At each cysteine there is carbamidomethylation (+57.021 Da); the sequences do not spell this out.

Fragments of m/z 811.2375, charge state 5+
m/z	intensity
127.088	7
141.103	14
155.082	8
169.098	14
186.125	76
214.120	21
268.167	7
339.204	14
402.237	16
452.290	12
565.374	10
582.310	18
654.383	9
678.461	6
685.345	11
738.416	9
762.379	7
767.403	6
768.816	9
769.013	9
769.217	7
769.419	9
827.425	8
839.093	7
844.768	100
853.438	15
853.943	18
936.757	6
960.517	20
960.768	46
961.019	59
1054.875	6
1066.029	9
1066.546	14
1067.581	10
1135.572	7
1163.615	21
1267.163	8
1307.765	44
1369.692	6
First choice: NVPGLAILLSKDALDPRQPGYQPPNPHPGPSSPPAAPASK
Certainty: toss-up
Other candidates: n/a
Observed mass: 4051.151 Da
What each peak is:
127.088	7	PG-CO internal
141.103	14	PA-CO internal
155.082	8	PG internal
169.098	14	PA internal
186.125	76	a2
214.120	21	b2
268.167	7	PGL internal
339.204	14	PGLA internal
402.237	16	y4
452.290	12	PGLAI internal
565.374	10	PGLAIL internal
582.310	18	y13 2+
654.383	9	none
678.461	6	none
685.345	11	y21 3+
738.416	9	y8
762.379	7	none
767.403	6	none
768.816	9	none
769.013	9	none
769.217	7	none
769.419	9	none
827.425	8	none
839.093	7	none
844.768	100	y25 3+
853.438	15	y18 2+
853.943	18	y18 2+ 13C
936.757	6	none
960.517	20	none
960.768	46	none
961.019	59	none
1054.875	6	none
1066.029	9	none
1066.546	14	none
1067.581	10	none
1135.572	7	none
1163.615	21	y13
1267.163	8	none
1307.765	44	none
1369.692	6	none

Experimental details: Material from Homo sapiens was analysed. Protein digestion was performed with trypsin. Note that fragmentation was by HCD.